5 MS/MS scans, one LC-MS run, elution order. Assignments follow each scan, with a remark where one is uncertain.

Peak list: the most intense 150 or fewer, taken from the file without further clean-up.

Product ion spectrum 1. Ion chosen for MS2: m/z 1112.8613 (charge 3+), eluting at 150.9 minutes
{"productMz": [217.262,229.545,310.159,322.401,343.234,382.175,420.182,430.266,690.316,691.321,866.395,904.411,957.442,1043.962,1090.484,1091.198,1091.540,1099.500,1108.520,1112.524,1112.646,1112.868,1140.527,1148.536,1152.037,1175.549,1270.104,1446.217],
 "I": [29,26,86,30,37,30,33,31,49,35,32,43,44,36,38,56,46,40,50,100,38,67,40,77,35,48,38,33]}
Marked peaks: b6 690.316, b8 +VD 904.411, b10 +RD 1175.549, b22(2+) 1148.536, b21-NH3(2+) 1090.484, b6 isotope 691.321
Peptide: ASRPYDVDRDGFVM(ox)GEGAGSLVIETYESAVK picked at isotope +2 (25%)

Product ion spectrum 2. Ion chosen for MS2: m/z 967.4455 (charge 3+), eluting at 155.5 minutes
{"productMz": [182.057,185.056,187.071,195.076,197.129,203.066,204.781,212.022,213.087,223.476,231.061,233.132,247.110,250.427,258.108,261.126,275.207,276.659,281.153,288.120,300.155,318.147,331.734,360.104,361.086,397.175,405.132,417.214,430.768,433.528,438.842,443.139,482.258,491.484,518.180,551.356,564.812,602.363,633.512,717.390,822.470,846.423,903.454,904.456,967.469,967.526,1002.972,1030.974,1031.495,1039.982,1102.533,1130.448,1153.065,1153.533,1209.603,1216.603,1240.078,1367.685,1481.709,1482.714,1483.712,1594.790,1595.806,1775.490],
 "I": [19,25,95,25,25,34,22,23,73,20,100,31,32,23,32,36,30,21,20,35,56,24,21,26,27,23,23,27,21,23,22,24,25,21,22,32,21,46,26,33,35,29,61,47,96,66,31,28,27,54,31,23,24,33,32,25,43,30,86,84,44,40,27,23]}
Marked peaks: y2 +KK 275.207, y4 +YI 551.356, y7 +AAE 822.470, y10 +EEE 1209.603, y12 +SA 1367.685, y14 +GG 1481.709, y15 +I 1594.790, b2 +DD 231.061, b3 +E 360.104, b4-H2O 443.139, a2 203.066, internal TEG 288.120, internal EGL 300.155, internal M(ox)IG 318.147, internal GLVM(ox) 417.214, y14 isotope 1482.714, y14 2nd isotope 1483.712, y15 isotope 1595.806
Peptide: DDETEGLVM(ox)IGEIGGSAEEEAAEYIKK picked at isotope +1 (90%)
Share of listed intensity explained: 34%; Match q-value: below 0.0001; Protein: Succinate--CoA ligase [ADP-forming] subunit alpha (sucD, Q8KFQ3); Stretches of unproven order: T4-E12, S16-A17, A21-E23, Y24-I25

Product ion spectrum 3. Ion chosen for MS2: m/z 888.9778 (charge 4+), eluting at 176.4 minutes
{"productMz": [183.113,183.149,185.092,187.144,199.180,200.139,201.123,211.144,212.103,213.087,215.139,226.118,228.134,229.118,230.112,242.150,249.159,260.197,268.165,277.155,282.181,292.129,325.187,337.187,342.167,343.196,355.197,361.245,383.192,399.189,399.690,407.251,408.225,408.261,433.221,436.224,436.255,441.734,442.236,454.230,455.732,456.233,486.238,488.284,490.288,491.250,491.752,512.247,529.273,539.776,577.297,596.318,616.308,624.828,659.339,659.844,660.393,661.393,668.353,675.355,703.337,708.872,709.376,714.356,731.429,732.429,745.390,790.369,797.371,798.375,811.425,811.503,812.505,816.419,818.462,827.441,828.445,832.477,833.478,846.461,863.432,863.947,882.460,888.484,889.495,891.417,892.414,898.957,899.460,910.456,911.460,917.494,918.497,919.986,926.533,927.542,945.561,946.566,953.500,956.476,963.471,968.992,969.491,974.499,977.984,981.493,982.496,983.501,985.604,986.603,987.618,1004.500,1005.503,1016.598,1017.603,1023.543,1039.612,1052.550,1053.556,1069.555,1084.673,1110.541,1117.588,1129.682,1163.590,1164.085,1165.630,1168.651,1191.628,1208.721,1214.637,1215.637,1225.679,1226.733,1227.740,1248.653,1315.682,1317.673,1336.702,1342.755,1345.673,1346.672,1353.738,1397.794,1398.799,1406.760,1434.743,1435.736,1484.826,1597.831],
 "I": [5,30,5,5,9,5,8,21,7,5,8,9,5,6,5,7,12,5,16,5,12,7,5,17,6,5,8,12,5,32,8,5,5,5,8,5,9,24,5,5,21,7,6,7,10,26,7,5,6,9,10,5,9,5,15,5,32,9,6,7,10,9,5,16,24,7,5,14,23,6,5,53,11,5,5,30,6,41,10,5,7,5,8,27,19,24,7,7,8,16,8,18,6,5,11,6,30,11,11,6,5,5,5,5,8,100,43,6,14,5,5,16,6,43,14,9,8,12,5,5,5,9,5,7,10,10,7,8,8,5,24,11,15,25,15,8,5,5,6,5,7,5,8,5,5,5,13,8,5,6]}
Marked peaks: y2 +LK 260.197, y3 +T 361.245, y4 +E 490.288, y6 +GL 660.393, y7 +A 731.429, y8 +T 832.477, y9 +L 945.561, y10 +A 1016.598, y11 +L 1129.682, y12 +P 1226.733, y14 +GN 1397.794, y15 +S 1484.826, b3 +RHI 407.251, b5(2+) +M(ox)E 342.167, b6 +N 797.371, b6(2+) 399.189, b7 +I 910.456, b7(2+) 455.732, b8 +A 981.493, b8(2+) 491.250, b9(2+) +P 539.776, b10 +L 1191.628, b10(2+) 596.318, b11 +G 1248.653, b11(2+) 624.828, b13 +SV 1434.743, b15(2+) +YQ 863.432, b16(2+) +A 898.957, b18(2+) +GT 977.984, b22(2+) 1163.590, y8-NH3(2+) 408.225, y12-H2O 1208.721, b7-CH4SO 846.461, b8-CH4SO 917.494, b12-H2O 1317.673, b12-H2O(2+) 659.339, b13-H2O(2+) 708.872, b18-H2O(2+) 968.992, a7 882.460, a8 953.500, a13 1406.760, internal LS-H2O 183.113, internal PL-CO 183.149, internal TL-CO 187.144, internal NI-CO 200.139, internal LS 201.123, internal PL 211.144, internal NP 212.103, internal TL 215.139, internal NI 228.134, internal AGT 230.112, internal AGL 242.150, internal PLG 268.165, internal IAP 282.181, internal YQ 292.129, internal NPL 325.187, internal AGTL 343.196, internal PLGS 355.197, b6(2+) isotope 399.690, b7(2+) isotope 456.233, b8(2+) isotope 491.752, b12-H2O(2+) isotope 659.844, y6 isotope 661.393, b13-H2O(2+) isotope 709.376, y7 isotope 732.429, b6 isotope 798.375, y8 isotope 833.478, b16(2+) isotope 899.460, b7 isotope 911.460, b8-CH4SO isotope 918.497, y9 isotope 946.566, b18-H2O(2+) isotope 969.491, b8 isotope 982.496, b8 2nd isotope 983.501, y10 isotope 1017.603, b22(2+) isotope 1164.085, y12 isotope 1227.740, y14 isotope 1398.799, b13 isotope 1435.736
Peptide: RHIM(ox)ENIAPLGSVYQAGTLSGNPLALTAGLETLK picked at isotope +1 (98%)
Share of listed intensity explained: 60%; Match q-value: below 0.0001; Protein: Glutamate-1-semialdehyde 2,1-aminomutase (hemL, Q8KAQ7); Stretches of unproven order: R1-I3, M4-E5, S12-V13, Y14-Q15, G17-T18, G21-N22, G29-L30, L33-K34

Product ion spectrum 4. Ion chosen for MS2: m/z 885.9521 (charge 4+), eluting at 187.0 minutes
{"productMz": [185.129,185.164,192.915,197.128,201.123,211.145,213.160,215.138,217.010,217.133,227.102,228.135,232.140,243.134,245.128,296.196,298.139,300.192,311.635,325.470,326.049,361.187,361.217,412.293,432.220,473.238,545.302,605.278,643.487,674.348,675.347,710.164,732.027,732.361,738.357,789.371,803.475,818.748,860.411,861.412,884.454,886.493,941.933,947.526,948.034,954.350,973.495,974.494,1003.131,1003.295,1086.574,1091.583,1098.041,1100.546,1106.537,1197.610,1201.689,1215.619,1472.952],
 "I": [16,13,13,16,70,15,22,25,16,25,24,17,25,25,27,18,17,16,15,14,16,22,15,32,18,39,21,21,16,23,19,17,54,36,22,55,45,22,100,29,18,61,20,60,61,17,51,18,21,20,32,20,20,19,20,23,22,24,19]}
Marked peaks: y2 +GR 232.140, y3 +E 361.187, y4 +A 432.220, y5 +L 545.302, y6 +E 674.348, y7 +D 789.371, y8 +A 860.411, y9 +L 973.495, y10 +L 1086.574, y11 +E 1215.619, b2 +AL 185.129, b4 +KV 412.293, b20(2+) 1106.537, b22(3+) +LE 818.748, y11-H2O 1197.610, b3-NH3 296.196, b10-NH3 1091.583, b20-NH3(2+) 1098.041, internal EPA 298.139, y6 isotope 675.347, y8 isotope 861.412, y9 isotope 974.494
Peptide: ALKVEPAVYHM(ox)NEGHSAFLTLELLADELAEGR picked at isotope +1 (85%)
Share of listed intensity explained: 39%; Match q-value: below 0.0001; Protein: Glycogen phosphorylase family protein (CT1596, Q8KC30); Stretches of unproven order: A1-L2, K3-V4, E5-T20, G31-R32

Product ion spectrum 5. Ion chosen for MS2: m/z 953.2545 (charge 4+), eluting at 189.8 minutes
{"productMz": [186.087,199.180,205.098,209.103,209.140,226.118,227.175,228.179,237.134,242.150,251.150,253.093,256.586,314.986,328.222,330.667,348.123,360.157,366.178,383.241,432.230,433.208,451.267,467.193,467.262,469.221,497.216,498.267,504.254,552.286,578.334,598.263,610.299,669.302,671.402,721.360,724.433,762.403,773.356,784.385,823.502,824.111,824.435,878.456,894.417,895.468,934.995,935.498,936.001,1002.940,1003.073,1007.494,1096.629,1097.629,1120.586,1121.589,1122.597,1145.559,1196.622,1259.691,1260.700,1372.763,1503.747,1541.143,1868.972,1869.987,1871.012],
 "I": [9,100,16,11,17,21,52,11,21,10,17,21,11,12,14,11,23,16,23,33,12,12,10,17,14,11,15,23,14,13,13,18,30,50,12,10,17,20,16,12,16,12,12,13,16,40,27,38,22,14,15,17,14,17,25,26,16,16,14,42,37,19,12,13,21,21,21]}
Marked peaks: y3 +HVK 383.241, y4 +D 498.267, y6 +LI 724.433, y6(3+) 242.150, y7 +V 823.502, y10 +SSV 1096.629, y11 +Y 1259.691, y12 +L 1372.763, y16 1868.972, y16(2+) 934.995, b2 +IL 227.175, b3 +T 328.222, b7 824.435, b8 +A 895.468, b10 +PQ 1120.586, b10-NH3(2+) 552.286, a2 199.180, internal TMD 348.123, internal MDL 360.157, internal DLH 366.178, internal GFFD 467.193, internal PQIQ 467.262, internal MDLH 497.216, internal PFDHL 610.299, internal PFDHLY 773.356, b2 isotope 228.179, y16(2+) isotope 935.498, y16(2+) 2nd isotope 936.001, y10 isotope 1097.629, b10 isotope 1121.589, b10 2nd isotope 1122.597, y11 isotope 1260.700, y16 isotope 1869.987
Peptide: ILTMDLHAPQIQGFFDIPFDHLYSSVVLIDHVK picked at isotope +1 (90%)
Share of listed intensity explained: 61%; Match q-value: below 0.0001; Protein: Ribose-phosphate pyrophosphokinase (prs, Q8KCQ2); Stretches of unproven order: M4-H7, P9-Q10, I11-I17, P18-H21, S24-V26, H31-K33

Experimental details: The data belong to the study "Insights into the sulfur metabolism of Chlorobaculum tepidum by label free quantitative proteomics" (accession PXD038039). The origin of the sample is Chlorobaculum tepidum TLS. Sample conditions: material: whole cell lysate; time: 20 hours post incubation. Digest: trypsin. MS/MS fragmentation: HCD.